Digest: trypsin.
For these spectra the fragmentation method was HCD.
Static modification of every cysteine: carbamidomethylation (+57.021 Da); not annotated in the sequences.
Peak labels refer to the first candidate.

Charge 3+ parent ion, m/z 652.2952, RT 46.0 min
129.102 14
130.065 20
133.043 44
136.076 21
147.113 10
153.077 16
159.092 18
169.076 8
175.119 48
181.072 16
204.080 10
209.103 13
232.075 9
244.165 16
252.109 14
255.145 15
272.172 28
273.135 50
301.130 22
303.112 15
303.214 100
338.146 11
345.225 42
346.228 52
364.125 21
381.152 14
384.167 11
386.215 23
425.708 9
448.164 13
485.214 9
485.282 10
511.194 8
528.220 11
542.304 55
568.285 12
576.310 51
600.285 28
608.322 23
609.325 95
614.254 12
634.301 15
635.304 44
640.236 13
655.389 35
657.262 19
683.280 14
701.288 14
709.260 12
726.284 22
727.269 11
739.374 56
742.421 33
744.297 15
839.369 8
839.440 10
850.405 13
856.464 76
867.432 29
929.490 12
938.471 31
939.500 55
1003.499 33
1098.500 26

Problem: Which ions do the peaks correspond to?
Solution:
  175.12 y1
  303.21 y2
  576.31 y5
  739.37 y6
  867.43 y7
  938.47 y8
  1098.50 y9
  181.07 b1
  252.11 b2
  381.15 b3
  528.22 b4
  657.26 b5
  744.30 b6
  850.41 y7-NH3
  425.71 y7-NH3^2+
  726.28 b6-H2O
  839.37 b7-H2O
  153.08 a1
  133.04 immonium C(cam)
  136.08 immonium Y

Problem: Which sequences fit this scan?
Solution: [Carbamyl]-HAEFESLCAQYSADKR
Assignment confidence: 99%

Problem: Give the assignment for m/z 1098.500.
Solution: Ion: y9. m/z: 1098.500. Corresponds to the last 9 residues (CAQYSADKR), charge 1+.

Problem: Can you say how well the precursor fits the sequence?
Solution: The deviation from the calculated m/z of 652.2953 is -0.1 ppm.